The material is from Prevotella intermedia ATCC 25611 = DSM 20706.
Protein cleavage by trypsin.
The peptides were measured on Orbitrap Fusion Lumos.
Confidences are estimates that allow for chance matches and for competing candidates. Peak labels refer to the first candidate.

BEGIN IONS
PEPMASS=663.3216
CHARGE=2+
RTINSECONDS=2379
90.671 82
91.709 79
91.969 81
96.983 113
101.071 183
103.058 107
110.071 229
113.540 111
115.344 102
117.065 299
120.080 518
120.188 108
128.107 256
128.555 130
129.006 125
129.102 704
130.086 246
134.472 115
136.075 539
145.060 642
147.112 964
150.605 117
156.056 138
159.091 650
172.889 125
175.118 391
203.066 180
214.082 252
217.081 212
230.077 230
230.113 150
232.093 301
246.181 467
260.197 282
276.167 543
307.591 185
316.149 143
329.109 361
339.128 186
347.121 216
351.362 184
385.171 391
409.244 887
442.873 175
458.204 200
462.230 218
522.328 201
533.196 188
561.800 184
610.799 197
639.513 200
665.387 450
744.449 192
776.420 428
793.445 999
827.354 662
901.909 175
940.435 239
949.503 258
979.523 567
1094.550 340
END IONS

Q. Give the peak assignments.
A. 101.071 -> imm Q; 117.065 -> a2; 129.102 -> y1-H2O; 130.086 -> y1-NH3; 136.075 -> imm Y; 145.060 -> b2; 147.112 -> y1; 159.091 -> imm W; 203.066 -> int SD; 214.082 -> b3-H2O; 232.093 -> b3; 246.181 -> y2; 329.109 -> b4-H2O; 347.121 -> b4; 409.244 -> y3; 458.204 -> int WQE[Methyl]; 522.328 -> y4; 533.196 -> b5; 610.799 -> y10-H2O(2+); 665.387 -> y5; 776.420 -> y6-NH3; 793.445 -> y6; 979.523 -> y7; 1094.550 -> y8

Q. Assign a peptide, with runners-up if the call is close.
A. SGSDWQE[Methyl]IYVK
P(correct): 0.90

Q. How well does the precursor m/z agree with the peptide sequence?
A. The theoretical m/z is 663.3222, which gives an error of -1.0 ppm.